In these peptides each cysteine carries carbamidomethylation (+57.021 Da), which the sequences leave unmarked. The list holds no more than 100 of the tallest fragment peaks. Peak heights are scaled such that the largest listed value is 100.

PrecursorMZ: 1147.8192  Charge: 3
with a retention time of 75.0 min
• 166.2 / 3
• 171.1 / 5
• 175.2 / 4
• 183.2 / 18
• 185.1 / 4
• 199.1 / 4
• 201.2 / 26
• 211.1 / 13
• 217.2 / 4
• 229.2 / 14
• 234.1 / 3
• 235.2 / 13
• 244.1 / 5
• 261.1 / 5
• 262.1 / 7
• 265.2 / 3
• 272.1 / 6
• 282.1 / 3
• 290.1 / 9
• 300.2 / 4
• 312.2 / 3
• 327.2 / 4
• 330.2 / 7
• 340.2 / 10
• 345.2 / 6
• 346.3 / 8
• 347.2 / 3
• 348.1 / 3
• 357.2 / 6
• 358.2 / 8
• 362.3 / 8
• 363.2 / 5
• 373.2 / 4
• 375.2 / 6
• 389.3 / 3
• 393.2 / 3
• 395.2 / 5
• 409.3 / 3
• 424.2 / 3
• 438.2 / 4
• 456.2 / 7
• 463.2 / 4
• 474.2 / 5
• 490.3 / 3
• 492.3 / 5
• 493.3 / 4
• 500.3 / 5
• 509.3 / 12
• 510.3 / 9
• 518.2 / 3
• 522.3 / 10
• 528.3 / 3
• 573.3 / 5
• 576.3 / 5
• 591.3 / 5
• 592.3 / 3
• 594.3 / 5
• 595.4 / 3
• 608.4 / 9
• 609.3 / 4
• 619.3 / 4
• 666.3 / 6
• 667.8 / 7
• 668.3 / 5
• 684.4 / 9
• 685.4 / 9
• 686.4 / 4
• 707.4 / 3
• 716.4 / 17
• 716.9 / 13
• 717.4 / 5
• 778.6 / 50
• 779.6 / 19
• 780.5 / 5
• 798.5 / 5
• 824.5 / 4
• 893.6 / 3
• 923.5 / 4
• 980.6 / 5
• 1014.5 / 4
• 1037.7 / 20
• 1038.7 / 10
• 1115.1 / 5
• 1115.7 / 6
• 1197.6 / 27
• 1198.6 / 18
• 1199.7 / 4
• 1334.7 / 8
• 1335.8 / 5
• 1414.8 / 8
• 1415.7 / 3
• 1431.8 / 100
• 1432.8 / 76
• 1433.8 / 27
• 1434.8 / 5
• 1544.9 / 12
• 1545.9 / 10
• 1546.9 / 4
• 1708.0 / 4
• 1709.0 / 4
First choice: EVECTTYSEICTMEYLPHCGSDGIVYGNR as its M+1 isotope, uncertain; or EVECTTYSEICTMEYIPHCGSDGIVYGN[Deamidated]R, outside chance
Peak labels for the leading candidate:
1431.8: y13
1432.8: y13 isotope
778.6: y7
1197.6: y11
201.2: a2
1037.7: y10
779.6: y7 isotope
1198.6: y11 isotope
716.4: y13^2+
229.2: b2
211.1: b2-H2O
509.3: y4
1544.9: y14
1545.9: y14 isotope
1038.7: y10 isotope
340.2: b3-H2O
608.4: y5
346.3: y3
1414.8: y13-NH3
358.2: b3
1334.7: y12
330.2: a3
492.3: y4-NH3
1115.1: y19^2+
1335.8: y12 isotope
980.6: y9
500.3: b4-H2O
1708.0: y15
609.3: y5 isotope
175.2: y1
1709.0: y15 isotope
619.3: b5
518.2: b4
1415.7: y13-NH3 isotope
893.6: y8

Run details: The protease used was trypsin. Fragmentation by HCD. Fragment tolerance: 0.5 m/z.